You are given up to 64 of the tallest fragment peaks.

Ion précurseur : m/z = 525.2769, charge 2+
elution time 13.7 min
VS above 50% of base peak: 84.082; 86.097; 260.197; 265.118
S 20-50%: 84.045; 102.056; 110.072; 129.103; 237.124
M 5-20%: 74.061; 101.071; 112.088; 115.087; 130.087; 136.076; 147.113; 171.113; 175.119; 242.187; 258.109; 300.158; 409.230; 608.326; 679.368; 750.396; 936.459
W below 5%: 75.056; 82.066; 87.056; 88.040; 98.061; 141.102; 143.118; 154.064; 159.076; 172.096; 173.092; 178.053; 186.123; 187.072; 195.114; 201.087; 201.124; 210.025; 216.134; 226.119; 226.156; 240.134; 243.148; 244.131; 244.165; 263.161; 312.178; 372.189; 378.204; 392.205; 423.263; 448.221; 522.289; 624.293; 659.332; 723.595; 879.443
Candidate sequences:
1. LGEAAAQPHR [almost certain]
Calculated mass: 1048.5414 Da | Precursor error: -2.0 ppm | Matched intensity: 44% | Observed mass: 1048.539 Da
Fragment matches: 86.097 imm(L/I), 102.056 imm(E), 84.045 imm(E-18), 110.072 imm(H), 608.326 y5, 175.119 y1, 409.230 y3, 679.368 y6, 101.071 imm(Q), 750.396 y7, 936.459 y9, 258.109 GEA internal, 171.113 b2, 112.088 imm(R-17), 300.158 b3, 879.443 y8, 392.205 y3-17, 624.293 b7-17, 312.178 y2, 143.118 a2

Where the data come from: Proteolytic enzyme: trypsin. Setup: Q Exactive HF, HCD.